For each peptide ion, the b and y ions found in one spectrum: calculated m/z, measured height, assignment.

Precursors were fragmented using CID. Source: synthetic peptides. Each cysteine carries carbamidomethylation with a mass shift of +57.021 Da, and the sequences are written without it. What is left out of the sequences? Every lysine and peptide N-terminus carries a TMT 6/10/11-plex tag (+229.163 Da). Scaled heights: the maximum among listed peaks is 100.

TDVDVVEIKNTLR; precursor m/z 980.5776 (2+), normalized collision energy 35
• 1786.036 ... 12 b12
• 1672.952 ... 3 b11
• 1629.937 ... 9 y12
• 1571.905 ... 3 b10
• 1514.910 ... 35 y11
• 1457.862 ... 7 b9
• 1415.842 ... 24 y10
• 1300.815 ... 85 y9
• 1201.747 ... 26 y8
• 1102.678 ... 23 y7
• 1100.604 ... 7 b8
• 987.520 ... 12 b7
• 973.636 ... 18 y6
• 893.522 ... 19 b12^2+
• 860.552 ... 15 y5
• 858.477 ... 18 b6
• 836.980 ... 5 b11^2+
• 815.472 ... 9 y12^2+
• 786.456 ... 5 b10^2+
• 759.409 ... 27 b5
• 757.959 ... 55 y11^2+
• 729.434 ... 2 b9^2+
• 708.425 ... 4 y10^2+
• 660.340 ... 100 b4
• 650.911 ... 36 y9^2+
• 601.377 ... 3 y8^2+
• 545.313 ... 13 b3
• 503.294 ... 4 y4
• 487.321 ... 2 y6^2+
• 446.245 ... 44 b2
• 389.251 ... 2 y3
• 331.218 ... 5 b1
• 288.203 ... 1 y2

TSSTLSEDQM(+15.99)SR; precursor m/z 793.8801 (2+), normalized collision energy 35
• 1050.515 ... 100 b8
• 935.488 ... 22 b7
• 719.414 ... 22 b5
• 652.272 ... 11 y5
• 537.245 ... 44 y4

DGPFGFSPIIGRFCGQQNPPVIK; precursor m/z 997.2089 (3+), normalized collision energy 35
• 1965.984 ... 1 b16
• 1837.926 ... 2 b15
• 1729.937 ... 2 y13
• 1620.874 ... 1 b13
• 1516.814 ... 3 y11
• 1473.805 ... 1 b12
• 1369.746 ... 3 y10
• 1323.215 ... 100 y22^2+
• 1317.704 ... 6 b11
• 1307.676 ... 35 b22^2+
• 1294.704 ... 18 y21^2+
• 1260.683 ... 12 b10
• 1251.134 ... 30 b21^2+
• 1246.178 ... 7 y20^2+
• 1209.715 ... 5 y9
• 1201.599 ... 2 b20^2+
• 1172.644 ... 20 y19^2+
• 1152.694 ... 7 y8
• 1147.599 ... 10 b9
• 1144.133 ... 4 y18^2+
• 1104.547 ... 100 b18^2+
• 1070.599 ... 23 y17^2+
• 1047.525 ... 19 b17^2+
• 1034.514 ... 3 b8
• 1027.083 ... 29 y16^2+
• 1024.635 ... 3 y7
• 983.496 ... 4 b16^2+
• 978.556 ... 7 y15^2+
• 937.462 ... 19 b7
• 922.014 ... 9 y14^2+
• 919.466 ... 7 b15^2+
• 896.577 ... 11 y6
• 890.956 ... 3 b14^2+
• 865.472 ... 20 y13^2+
• 850.430 ... 14 b6
• 836.961 ... 1 y12^2+
• 810.940 ... 3 b13^2+
• 782.534 ... 80 y5
• 758.911 ... 1 y11^2+
• 737.406 ... 6 b12^2+
• 703.361 ... 9 b5
• 685.481 ... 21 y4
• 646.340 ... 8 b4
• 605.361 ... 1 y9^2+
• 588.428 ... 4 y3
• 499.271 ... 2 b3
• 489.360 ... 19 y2
• 402.219 ... 4 b2
• 391.771 ... 6 y5^2+
• 376.276 ... 24 y1
• 345.197 ... 22 b1
• 343.244 ... 1 y4^2+